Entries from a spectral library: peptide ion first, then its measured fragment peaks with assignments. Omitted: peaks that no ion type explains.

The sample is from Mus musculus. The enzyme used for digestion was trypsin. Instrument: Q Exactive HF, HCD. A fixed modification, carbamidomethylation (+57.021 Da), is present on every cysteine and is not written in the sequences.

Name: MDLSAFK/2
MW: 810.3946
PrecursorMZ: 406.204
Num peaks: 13
120.080 63 imm(F)
129.102 53 y1-H2O
130.086 41 y1-NH3
147.112 72 y1
219.079 13 a2
247.074 16 b2
276.169 10 y2-H2O
277.153 10 y2-NH3
294.180 100 y2
365.217 13 y3
452.247 28 y4
565.331 29 y5
680.359 56 y6
Conf.: 0.99

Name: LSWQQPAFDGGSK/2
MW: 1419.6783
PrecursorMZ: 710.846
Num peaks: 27
120.080 16 imm(F)
129.102 31 y1-H2O
130.086 11 y1-NH3
147.112 12 y1
159.091 100 imm(W)
173.128 9 a2
201.122 14 b2
246.123 6 internal-SW-CO
257.123 7 internal-QQ
274.117 10 internal-SW
315.143 19 internal-WQ
348.186 23 y4
369.190 11 b3-H2O
389.689 6 y8++
402.175 6 internal-SWQ
431.191 5 internal-PAFD
443.203 6 internal-WQQ
463.212 7 y5
515.258 8 b4
610.278 12 y6
681.318 6 y7
778.370 100 y8
888.420 8 y9-H2O
889.403 28 y9-NH3
906.428 11 y9
1017.459 18 y10-NH3
1034.486 9 y10
Conf.: 0.99

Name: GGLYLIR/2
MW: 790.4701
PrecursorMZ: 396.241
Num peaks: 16
136.075 39 imm(Y)
158.092 8 y1-NH3
175.118 56 y1
199.179 7 internal-LI-CO
200.139 10 a3
227.174 3 internal-LI
228.133 31 b3
249.158 5 internal-LY-CO
271.175 14 y2-NH3
277.153 4 internal-LY
288.201 55 y2
384.259 5 y3-NH3
391.197 10 b4
401.285 37 y3
547.322 4 y4-NH3
564.348 100 y4
Conf.: 0.90